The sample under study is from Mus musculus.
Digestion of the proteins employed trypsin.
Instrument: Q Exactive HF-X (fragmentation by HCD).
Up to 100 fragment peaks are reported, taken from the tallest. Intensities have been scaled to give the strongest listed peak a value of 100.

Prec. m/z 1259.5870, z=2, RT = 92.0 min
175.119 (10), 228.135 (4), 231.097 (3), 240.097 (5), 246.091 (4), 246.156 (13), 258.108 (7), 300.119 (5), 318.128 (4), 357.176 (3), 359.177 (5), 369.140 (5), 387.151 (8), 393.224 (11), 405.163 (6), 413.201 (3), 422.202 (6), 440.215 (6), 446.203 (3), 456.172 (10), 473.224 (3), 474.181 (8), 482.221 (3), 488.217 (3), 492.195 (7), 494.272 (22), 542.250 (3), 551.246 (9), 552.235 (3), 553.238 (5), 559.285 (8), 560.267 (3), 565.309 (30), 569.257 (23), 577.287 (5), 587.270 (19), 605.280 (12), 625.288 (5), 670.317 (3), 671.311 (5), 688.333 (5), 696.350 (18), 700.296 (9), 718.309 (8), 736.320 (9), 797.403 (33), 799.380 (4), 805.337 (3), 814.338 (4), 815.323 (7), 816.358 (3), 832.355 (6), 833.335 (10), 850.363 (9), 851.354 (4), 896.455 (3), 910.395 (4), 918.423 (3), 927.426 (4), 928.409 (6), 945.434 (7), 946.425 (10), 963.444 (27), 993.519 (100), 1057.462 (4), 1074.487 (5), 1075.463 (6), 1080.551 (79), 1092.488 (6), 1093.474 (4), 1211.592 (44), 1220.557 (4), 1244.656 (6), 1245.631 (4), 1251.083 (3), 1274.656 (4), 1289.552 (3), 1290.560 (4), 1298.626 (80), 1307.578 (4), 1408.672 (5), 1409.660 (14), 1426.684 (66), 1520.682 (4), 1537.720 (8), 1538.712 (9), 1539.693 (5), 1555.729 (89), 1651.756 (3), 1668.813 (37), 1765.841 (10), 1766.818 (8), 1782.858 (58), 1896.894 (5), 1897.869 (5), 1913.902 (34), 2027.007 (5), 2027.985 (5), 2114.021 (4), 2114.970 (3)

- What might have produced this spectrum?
  SSTESLMNLEQSMSPVTMATFAR 99%

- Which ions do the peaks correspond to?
  175.119 -> y1 | 228.135 -> internal NL | 231.097 -> internal TE | 246.091 -> internal MN | 246.156 -> y2 | 258.108 -> b3-H2O | 300.119 -> internal STE-H2O | 318.128 -> internal STE | 357.176 -> internal NLE | 359.177 -> internal LMN | 387.151 -> b4-H2O | 393.224 -> y3 | 405.163 -> b4 | 474.181 -> b5-H2O | 488.217 -> internal MNLE | 492.195 -> b5 | 494.272 -> y4 | 565.309 -> y5 | 577.287 -> a6 | 587.270 -> b6-H2O | 605.280 -> b6 | 696.350 -> y6 | 718.309 -> b7-H2O | 736.320 -> b7 | 797.403 -> y7 | 832.355 -> b8-H2O | 833.335 -> b8-NH3 | 850.363 -> b8 | 945.434 -> b9-H2O | 946.425 -> b9-NH3 | 963.444 -> b9 | 993.519 -> y9 | 1074.487 -> b10-H2O | 1075.463 -> b10-NH3 | 1080.551 -> y10 | 1092.488 -> b10 | 1211.592 -> y11 | 1220.557 -> b11 | 1251.083 -> prec-NH3 2+ | 1290.560 -> b12-NH3 | 1298.626 -> y12 | 1307.578 -> b12 | 1408.672 -> y13-H2O | 1409.660 -> y13-NH3 | 1426.684 -> y13 | 1537.720 -> y14-H2O | 1538.712 -> y14-NH3 | 1555.729 -> y14 | 1668.813 -> y15 | 1765.841 -> y16-NH3 | 1782.858 -> y16 | 1913.902 -> y17 | 2114.021 -> y19

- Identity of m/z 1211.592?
  Ion: y11. m/z: 1211.592. Corresponds to the last 11 residues (MSPVTMATFAR), charge 1+.